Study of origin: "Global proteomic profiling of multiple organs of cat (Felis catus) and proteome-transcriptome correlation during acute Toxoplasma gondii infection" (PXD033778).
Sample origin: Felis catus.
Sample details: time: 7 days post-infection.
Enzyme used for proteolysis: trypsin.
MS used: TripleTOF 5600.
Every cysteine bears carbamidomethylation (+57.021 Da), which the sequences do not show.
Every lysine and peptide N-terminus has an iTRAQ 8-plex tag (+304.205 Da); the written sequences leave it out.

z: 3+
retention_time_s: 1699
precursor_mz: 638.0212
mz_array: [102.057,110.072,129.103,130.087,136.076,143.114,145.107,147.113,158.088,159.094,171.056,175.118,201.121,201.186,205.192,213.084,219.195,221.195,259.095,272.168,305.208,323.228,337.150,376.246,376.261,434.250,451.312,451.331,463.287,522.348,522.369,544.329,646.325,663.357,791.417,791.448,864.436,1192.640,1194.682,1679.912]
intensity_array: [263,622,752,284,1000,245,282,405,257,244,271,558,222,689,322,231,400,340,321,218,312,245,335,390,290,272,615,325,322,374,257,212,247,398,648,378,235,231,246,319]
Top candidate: ASAEQIEEEVAK
Reliability: 0.99
Modified residues: only the fixed ones
Calculated monoisotopic mass: 1911.0410 Da
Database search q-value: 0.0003
Protein match: Histidine--tRNA ligase, cytoplasmic (HARS1, A0ABI8AAL7)
Protein's organism: Felis catus
Stretches of unproven order: A3-E4, I6-V10
Fragment annotation:
| m/z | ion |
|---|---|
| 451.312 | y1 |
| 522.348 | y2 |
| 376.246 | b1 |
| 463.287 | b2 |
| 663.357 | b4 |
| 791.417 | b5 |
| 305.208 | cleaved tag |